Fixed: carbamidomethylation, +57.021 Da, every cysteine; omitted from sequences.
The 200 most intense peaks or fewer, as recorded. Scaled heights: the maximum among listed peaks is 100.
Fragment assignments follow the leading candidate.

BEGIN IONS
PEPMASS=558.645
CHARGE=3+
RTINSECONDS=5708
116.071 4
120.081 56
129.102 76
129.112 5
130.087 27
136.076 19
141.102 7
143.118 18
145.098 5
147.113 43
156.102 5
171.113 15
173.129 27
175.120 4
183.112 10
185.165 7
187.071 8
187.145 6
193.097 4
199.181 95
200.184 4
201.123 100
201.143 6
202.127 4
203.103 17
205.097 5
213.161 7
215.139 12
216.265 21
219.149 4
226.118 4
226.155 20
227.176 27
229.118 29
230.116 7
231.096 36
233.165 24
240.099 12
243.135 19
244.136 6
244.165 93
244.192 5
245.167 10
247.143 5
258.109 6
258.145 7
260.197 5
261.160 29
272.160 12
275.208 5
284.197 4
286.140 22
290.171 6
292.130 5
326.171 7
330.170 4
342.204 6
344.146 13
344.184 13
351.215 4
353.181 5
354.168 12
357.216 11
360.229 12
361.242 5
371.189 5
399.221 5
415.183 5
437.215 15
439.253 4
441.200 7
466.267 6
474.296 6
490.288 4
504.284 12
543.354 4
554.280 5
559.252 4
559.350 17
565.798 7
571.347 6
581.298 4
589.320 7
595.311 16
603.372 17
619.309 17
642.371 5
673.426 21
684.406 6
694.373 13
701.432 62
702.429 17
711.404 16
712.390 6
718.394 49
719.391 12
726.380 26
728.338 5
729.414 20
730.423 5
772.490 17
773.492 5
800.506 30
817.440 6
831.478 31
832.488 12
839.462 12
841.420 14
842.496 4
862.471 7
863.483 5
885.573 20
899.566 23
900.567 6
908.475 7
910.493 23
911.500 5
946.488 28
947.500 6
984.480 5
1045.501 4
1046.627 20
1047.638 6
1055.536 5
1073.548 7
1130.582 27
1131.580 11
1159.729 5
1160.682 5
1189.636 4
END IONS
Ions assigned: 147.11: y1 +K; 290.17: y2 +E[Methyl]; 474.30: y4 +AI; 589.32: y5 +D; 726.38: y6 +H; 839.46: y7 +L; 910.49: y8 +A; 1073.55: y9 +Y; 1130.58: y10 +G; 565.80: y10^2; 227.18: b2 +LI; 129.10: y1-H2O; 130.09: y1-NH3; 272.16: y2-H2O; 1055.54: y9-H2O; 199.18: a2; 292.13: int(GYA); 437.22: int(ALHD); 120.08: immonium F; 136.08: immonium Y; 200.18: a2 isotope; 911.50: y8 isotope; 1131.58: y10 isotope
First choice: LIFGIGYALHDAIE[Methyl]K
Certainty: 90%
Other possibilities: none in contention
Intensity explained: 27%
Backbone bonds with an ion: 10 of 14
Organism: Streptococcus mutans
Order not shown by the fragments: F3-I5, A12-I13

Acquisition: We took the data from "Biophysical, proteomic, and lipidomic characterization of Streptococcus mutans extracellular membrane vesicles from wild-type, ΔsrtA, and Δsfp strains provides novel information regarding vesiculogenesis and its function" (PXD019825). The sample under study is from Streptococcus mutans serotype C. Sample conditions: material: cytoplasmic membrane; medium: Terleckyj defined medium; genotype: srtA deletion. Proteins were subjected to digestion with trypsin. Acquired on Q Exactive HF.